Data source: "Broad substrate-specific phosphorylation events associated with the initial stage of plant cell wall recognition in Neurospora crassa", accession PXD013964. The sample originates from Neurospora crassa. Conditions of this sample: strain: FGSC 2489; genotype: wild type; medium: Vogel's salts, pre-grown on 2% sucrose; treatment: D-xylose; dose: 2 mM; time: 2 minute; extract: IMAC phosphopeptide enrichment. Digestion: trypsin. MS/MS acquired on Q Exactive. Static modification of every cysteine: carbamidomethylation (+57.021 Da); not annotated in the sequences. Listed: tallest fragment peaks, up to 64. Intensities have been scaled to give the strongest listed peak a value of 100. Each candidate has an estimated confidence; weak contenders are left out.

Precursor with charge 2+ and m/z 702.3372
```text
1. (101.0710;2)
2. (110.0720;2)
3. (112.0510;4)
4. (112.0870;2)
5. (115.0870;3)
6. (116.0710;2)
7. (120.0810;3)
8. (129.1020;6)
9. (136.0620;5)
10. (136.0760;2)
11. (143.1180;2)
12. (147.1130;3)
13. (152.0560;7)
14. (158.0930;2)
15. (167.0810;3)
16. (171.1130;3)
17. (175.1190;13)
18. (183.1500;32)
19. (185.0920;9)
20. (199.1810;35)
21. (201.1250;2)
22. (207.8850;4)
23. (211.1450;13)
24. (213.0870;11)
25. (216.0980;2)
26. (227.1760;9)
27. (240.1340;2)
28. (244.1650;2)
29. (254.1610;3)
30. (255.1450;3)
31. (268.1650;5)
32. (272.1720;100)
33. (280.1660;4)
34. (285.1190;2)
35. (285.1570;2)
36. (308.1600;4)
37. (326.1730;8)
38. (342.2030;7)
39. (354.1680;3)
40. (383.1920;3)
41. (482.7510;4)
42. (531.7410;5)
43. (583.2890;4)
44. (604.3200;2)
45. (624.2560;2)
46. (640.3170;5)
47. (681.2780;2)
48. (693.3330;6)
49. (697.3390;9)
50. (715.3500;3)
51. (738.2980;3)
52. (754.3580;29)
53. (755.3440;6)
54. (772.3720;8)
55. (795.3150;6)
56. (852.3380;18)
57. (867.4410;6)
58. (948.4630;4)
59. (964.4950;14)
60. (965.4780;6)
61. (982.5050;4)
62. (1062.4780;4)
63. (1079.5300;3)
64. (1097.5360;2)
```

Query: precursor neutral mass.
1402.660 Da [(m/z − 1.00728) × 2].

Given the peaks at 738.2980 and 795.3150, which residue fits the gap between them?
Gap: 57.0170 | Match: glycine (G) | Residue mass: 57.0215

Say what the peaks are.
175.1190 → y1 +R
272.1720 → y2 +P
624.2560 → y6
681.2780 → y7 +G
738.2980 → y8 +G
795.3150 → y9 +G
852.3380 → y10 +G
1062.4780 → y12 +PL
531.7410 → y12^2+
227.1760 → b2 +LI
342.2030 → b3 +D
158.0930 → y1-NH3
254.1610 → y2-H2O
255.1450 → y2-NH3
583.2890 → y7-H3PO4
640.3170 → y8-H3PO4
697.3390 → y9-H3PO4
754.3580 → y10-H3PO4
867.4410 → y11-H3PO4
964.4950 → y12-H3PO4
482.7510 → y12-H3PO4^2+
1079.5300 → y13-H3PO4
199.1810 → a2
693.3330 → parent-H2O^2+
143.1180 → int LG-CO
171.1130 → int LG
183.1500 → int PL-CO
185.0920 → int DP-CO
211.1450 → int PL
213.0870 → int DP
268.1650 → int PLG
285.1570 → int LGGG
326.1730 → int IDP
383.1920 → int DPLG
112.0870 → immonium R-NH3

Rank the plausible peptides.
1) LIDPLGGGGGGGT[+79.9663]PR	99%

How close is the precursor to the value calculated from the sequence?
The calculated m/z equals 702.3376; accordingly, the error equals -0.5 ppm.

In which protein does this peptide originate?
Uncharacterized protein (NCU02519, Q7SHU4), residues 209 to 223.

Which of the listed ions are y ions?
y1, y2, y6, y7, y8, y9, y10 and y12.